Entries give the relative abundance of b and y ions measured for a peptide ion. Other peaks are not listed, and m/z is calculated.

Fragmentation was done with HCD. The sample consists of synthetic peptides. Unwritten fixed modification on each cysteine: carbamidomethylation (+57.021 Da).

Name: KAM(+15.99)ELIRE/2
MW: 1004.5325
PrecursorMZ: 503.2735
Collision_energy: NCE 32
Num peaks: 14
148.060 3 y1
200.139 15 b2
304.162 17 y2
347.175 5 b3
403.707 3 y6(2+)
417.246 20 y3
429.747 14 b7(2+)
476.217 3 b4
530.330 36 y4
589.301 7 b5
659.372 58 y5
702.385 7 b6
806.408 63 y6
877.445 100 y7

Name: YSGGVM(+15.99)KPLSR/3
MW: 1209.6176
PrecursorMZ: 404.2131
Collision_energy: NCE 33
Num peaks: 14
175.119 12 y1
236.648 5 y4(2+)
251.103 4 b2
262.151 6 y2
300.695 2 y5(2+)
374.213 9 y6(2+)
375.235 6 y3
423.747 3 y7(2+)
452.258 5 y8(2+)
472.288 100 y4
480.768 11 y9(2+)
524.284 18 y10(2+)
600.383 27 y5
747.418 13 y6

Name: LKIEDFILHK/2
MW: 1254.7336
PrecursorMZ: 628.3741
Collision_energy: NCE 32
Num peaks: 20
147.113 23 y1
242.186 58 b2
284.172 46 y2
355.270 24 b3
397.256 22 y3
484.313 5 b4
507.785 7 y8(2+)
510.340 7 y4
555.321 4 b9(2+)
571.832 44 y9(2+)
599.340 6 b5
657.408 18 y5
746.408 5 b6
772.435 20 y6
859.492 10 b7
901.478 46 y7
972.576 8 b8
1014.562 100 y8
1109.635 5 b9
1142.657 3 y9

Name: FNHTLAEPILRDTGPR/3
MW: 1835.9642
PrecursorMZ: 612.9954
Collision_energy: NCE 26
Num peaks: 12
262.119 11 b2
399.178 26 b3
430.241 21 y4
500.225 11 b4
512.799 37 y9(2+)
577.320 11 y10(2+)
612.838 89 y11(2+)
669.380 58 y12(2+)
704.373 11 b12(2+)
719.904 100 y13(2+)
788.434 47 y14(2+)
813.389 5 b7

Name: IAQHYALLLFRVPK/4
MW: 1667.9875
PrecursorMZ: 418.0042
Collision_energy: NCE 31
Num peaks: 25
147.113 10 y1
185.128 13 b2
244.166 31 y2
323.705 6 y5(2+)
342.677 3 b6(2+)
343.234 2 y3
380.247 17 y6(2+)
436.789 21 y7(2+)
452.943 41 y11(3+)
493.331 11 y8(2+)
499.335 14 y4
508.301 3 b13(3+)
519.308 43 y13(3+)
528.850 12 y9(2+)
610.382 29 y10(2+)
613.309 7 b5
646.404 100 y5
678.911 53 y11(2+)
684.346 55 b6
759.488 89 y6
797.430 20 b7
872.572 33 y7
985.656 12 y8
1056.693 20 y9
1219.756 8 y10

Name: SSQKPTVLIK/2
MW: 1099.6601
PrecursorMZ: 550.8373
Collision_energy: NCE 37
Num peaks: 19
147.113 64 y1
175.071 14 b2
260.197 33 y2
303.130 6 b3
335.729 3 y6(2+)
373.281 18 y3
399.776 2 y7(2+)
431.225 5 b4
472.349 8 y4
507.321 6 y9(2+)
528.278 1 b5
573.397 7 y5
629.325 8 b6
670.450 100 y6
728.394 40 b7
798.545 26 y7
841.478 25 b8
926.603 4 y8
954.562 3 b9

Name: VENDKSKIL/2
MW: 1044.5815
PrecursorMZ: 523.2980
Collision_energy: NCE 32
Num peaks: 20
132.102 33 y1
229.118 100 b2
245.186 37 y2
343.161 11 b3
352.221 4 y6(2+)
373.281 11 y3
401.209 15 b7(2+)
409.243 34 y7(2+)
457.751 59 b8(2+)
458.188 18 b4
460.313 15 y4
473.764 36 y8(2+)
586.283 14 b5
588.408 23 y5
673.315 26 b6
703.435 16 y6
801.410 78 b7
817.478 73 y7
914.494 15 b8
946.520 38 y8

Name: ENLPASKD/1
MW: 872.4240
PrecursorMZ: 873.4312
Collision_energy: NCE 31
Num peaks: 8
244.093 23 b2
262.140 6 y2
349.172 18 y3
357.177 14 b3
517.262 100 y5
525.267 3 b5
612.299 6 b6
630.346 13 y6

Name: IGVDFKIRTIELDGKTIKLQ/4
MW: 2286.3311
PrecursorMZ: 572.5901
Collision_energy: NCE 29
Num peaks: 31
147.076 7 y1
171.113 7 b2
260.160 3 y2
270.181 1 b3
388.255 3 y3
394.255 24 y7(2+)
501.340 2 y4
508.311 2 y9(2+)
572.832 100 y10(2+)
586.028 1 y15(3+)
596.340 1 b16(3+)
602.387 9 y5
629.374 3 y11(2+)
634.035 2 b17(3+)
635.051 13 y16(3+)
636.869 5 b11(2+)
673.393 22 y17(3+)
676.733 12 b18(3+)
693.411 2 b12(2+)
706.416 15 y18(3+)
714.428 8 b19(3+)
725.423 73 y19(3+)
750.925 24 b13(2+)
779.435 2 b14(2+)
814.491 2 y14(2+)
843.483 2 b15(2+)
878.538 1 y15(2+)
894.007 2 b16(2+)
902.531 1 y8
952.072 1 y16(2+)
1009.586 1 y17(2+)